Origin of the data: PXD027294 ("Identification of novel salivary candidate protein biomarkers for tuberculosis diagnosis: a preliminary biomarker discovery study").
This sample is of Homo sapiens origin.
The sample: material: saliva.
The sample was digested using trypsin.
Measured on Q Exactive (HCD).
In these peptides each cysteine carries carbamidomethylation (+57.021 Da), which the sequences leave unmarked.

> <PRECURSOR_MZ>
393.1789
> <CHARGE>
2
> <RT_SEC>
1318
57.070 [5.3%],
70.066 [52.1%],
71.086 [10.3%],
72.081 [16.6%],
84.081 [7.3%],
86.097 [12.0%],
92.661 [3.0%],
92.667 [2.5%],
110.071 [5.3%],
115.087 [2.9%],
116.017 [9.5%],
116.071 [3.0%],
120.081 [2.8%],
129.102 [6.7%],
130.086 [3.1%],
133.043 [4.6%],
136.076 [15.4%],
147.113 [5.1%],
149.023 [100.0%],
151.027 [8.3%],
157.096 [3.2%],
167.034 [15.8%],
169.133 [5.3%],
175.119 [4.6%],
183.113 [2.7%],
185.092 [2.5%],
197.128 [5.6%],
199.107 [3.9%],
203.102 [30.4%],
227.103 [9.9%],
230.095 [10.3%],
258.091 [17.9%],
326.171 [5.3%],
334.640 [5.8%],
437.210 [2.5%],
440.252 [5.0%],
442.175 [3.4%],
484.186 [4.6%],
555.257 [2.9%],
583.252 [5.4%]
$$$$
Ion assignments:
  203.10 y(2)+
  197.13 b(2)+
  326.17 b(3)+
  583.25 b(5)+
  185.09 y(2)-H2O+
  442.18 y(4)-H2O+
  169.13 a(2)+
  555.26 a(5)+
  484.19 int(PEPC)
  70.07 Imm-P
  72.08 Imm-V
  133.04 Imm-C(cam)
Hits:
- VPEPCPS: 0.70
Precursor neutral mass: 784.343 Da